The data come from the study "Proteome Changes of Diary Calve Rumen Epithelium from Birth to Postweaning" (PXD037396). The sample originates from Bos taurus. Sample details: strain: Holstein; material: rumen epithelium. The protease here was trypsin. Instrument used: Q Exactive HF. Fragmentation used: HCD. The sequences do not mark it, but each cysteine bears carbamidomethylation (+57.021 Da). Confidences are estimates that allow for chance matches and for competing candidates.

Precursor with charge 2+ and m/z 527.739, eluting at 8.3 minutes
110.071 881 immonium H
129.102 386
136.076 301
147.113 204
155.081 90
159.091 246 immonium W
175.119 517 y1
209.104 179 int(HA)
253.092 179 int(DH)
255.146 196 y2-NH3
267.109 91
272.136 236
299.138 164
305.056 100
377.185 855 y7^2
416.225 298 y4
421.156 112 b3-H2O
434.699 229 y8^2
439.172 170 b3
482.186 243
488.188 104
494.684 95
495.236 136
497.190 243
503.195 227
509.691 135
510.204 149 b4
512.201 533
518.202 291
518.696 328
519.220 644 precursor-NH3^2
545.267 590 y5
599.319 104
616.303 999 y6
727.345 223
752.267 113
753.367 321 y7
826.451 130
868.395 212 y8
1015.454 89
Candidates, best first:
1) WDHAEGSPR (99%)
Monoisotopic mass: 1053.4628 Da; Matched intensity: 60%; Backbone bonds with an ion: 6 of 8; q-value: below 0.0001; Source protein: Collagen alpha-1(XII) chain (COL12A1, F1N401); Location: 1866-1874; Species: Bos taurus; Observed mass: 1053.463 Da